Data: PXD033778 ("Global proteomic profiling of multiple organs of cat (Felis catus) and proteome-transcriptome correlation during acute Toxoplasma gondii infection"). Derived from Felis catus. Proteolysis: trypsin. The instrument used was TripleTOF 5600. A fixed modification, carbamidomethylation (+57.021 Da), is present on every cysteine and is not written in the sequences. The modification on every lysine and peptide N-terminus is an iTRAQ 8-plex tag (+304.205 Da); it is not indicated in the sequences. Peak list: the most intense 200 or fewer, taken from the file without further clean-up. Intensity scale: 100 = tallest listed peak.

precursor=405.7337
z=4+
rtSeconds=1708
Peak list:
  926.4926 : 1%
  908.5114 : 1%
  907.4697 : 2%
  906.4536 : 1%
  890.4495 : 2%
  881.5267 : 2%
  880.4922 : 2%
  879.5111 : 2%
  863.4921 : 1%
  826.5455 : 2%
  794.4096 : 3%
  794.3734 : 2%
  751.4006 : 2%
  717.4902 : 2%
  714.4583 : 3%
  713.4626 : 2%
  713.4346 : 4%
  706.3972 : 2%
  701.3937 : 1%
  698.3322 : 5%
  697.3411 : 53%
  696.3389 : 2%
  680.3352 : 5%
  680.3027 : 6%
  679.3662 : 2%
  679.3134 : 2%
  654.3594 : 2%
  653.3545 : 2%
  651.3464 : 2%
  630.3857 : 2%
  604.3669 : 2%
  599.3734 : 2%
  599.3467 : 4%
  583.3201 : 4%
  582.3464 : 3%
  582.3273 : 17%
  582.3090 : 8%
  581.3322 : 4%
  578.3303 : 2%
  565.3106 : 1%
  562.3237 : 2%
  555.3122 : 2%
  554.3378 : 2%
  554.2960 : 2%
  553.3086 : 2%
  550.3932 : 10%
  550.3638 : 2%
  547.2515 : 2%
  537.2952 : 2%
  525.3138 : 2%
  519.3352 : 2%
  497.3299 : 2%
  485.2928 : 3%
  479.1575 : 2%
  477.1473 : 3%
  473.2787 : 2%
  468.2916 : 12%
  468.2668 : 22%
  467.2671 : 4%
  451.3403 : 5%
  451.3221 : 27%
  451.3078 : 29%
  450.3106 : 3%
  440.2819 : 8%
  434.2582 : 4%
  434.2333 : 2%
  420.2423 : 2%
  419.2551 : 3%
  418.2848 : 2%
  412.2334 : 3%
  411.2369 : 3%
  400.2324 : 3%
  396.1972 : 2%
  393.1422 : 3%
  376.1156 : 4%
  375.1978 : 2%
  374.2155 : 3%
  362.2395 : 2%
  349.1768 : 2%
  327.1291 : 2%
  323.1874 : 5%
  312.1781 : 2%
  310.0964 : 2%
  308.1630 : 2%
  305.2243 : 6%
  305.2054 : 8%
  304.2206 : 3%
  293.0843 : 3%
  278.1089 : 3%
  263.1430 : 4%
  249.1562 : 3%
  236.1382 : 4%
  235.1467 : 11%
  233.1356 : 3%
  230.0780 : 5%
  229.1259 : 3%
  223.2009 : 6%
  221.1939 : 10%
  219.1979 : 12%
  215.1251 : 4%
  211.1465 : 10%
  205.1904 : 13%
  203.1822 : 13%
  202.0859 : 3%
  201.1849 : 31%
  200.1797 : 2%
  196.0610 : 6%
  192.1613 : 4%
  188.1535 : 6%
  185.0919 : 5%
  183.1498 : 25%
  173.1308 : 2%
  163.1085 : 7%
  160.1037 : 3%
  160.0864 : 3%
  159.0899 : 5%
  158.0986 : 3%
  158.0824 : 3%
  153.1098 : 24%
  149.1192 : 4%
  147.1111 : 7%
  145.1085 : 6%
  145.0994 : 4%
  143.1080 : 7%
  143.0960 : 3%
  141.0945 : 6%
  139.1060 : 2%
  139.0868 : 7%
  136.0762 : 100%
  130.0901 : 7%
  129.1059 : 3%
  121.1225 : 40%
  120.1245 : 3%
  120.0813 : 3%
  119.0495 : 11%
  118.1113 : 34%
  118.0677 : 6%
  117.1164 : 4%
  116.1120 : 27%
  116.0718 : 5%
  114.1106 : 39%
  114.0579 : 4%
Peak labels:
| m/z | ion |
|---|---|
| 114.11 | reporter ion |
| 116.11 | reporter ion |
| 117.12 | reporter ion |
| 118.11 | reporter ion |
| 121.12 | reporter ion |
| 136.08 | Imm-Y |
| 440.28 | a1 |
| 451.32 | y1 |
| 468.27 | b1 |
| 473.28 | internal PIYV |
| 550.39 | y2 |
| 554.34 | a2 |
| 582.33 | b2 |
| 680.34 | b3-NH3 |
| 697.34 | b3 |
| 713.46 | y3 |
| 794.41 | b4 |
| 826.55 | y4 |
| 890.45 | b5-NH3 |
| 907.47 | b5 |
Possible sequences: {"YNDPIYVK": 0.99}
Elemental formula: C62[13C]14H118N16[15N]2O20
Share of listed intensity explained: 42%
Bond coverage: 7 of 7
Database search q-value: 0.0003
Observed mass: 1618.906 Da
Order not shown by the fragments: none